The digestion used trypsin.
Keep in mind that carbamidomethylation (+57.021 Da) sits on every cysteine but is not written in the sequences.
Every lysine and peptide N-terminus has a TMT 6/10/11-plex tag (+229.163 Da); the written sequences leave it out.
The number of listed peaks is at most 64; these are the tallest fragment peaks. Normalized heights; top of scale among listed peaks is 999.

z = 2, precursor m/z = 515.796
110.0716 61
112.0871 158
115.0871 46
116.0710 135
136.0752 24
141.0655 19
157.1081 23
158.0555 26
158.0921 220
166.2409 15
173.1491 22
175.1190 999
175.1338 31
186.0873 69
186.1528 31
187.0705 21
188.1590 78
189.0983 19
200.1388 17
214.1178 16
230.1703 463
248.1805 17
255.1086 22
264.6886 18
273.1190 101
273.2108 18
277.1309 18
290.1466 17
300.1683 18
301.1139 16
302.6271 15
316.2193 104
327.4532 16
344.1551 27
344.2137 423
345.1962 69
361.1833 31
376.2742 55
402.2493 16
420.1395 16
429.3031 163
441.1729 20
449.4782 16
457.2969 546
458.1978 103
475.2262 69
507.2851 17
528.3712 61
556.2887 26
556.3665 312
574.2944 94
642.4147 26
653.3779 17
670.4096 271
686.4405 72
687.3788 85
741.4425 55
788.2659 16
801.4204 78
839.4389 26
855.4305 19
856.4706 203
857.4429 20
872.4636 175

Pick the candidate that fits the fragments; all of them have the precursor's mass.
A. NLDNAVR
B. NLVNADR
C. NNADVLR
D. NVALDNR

The answer is NLVNADR, option B.

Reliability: almost certain, 99%
Fragment ions:
- Imm-R-17, 112.0871
- y1-18, 157.1081
- y1-17, 158.0921
- y1, 175.1190
- NA internal, 186.0873
- AD internal, 187.0705
- VN internal, 214.1178
- tag ion, 230.1703
- y2-17, 273.1190
- y2, 290.1466
- NAD internal, 301.1139
- a1, 316.2193
- y3-17, 344.1551
- b1, 344.2137
- y3, 361.1833
- a2, 429.3031
- b2, 457.2969
- y4-17, 458.1978
- y4, 475.2262
- precursor-17^2, 507.2851
- a3, 528.3712
- y5-18, 556.2887
- b3, 556.3665
- y5, 574.2944
- a4, 642.4147
- b4-17, 653.3779
- b4, 670.4096
- y6, 687.3788
- b5, 741.4425
- b6-17, 839.4389
- b6, 856.4706